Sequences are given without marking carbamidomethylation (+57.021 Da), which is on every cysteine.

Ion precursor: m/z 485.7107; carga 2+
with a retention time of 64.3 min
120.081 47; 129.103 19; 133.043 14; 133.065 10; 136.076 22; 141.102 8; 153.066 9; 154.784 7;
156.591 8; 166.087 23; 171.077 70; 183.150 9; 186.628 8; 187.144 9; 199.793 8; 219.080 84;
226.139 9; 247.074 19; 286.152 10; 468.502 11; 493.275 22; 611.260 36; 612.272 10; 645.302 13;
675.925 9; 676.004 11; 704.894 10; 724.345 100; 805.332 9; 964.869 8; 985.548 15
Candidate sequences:
1. DMLRECF (confidence 99%)
Modified residues: only the fixed ones | Chemical formula: C40H63N11O13S2 | Theoretical neutral mass: 969.4048 Da | Precursor mass error: +2.1 ppm | Share of listed intensity explained: 55% | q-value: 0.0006
Assignments:
724.345 y5
219.080 a2
120.081 imm F
611.260 y4
166.087 y1
247.074 b2
133.043 imm C(cam)
645.302 b5
286.152 RE internal
805.332 b6

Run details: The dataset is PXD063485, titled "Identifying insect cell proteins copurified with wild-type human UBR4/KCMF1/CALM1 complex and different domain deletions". Organism: Trichoplusia ni. The protein sample was treated with Asp-N for digestion. Spectra were recorded on Orbitrap Exploris 480 using HCD fragmentation.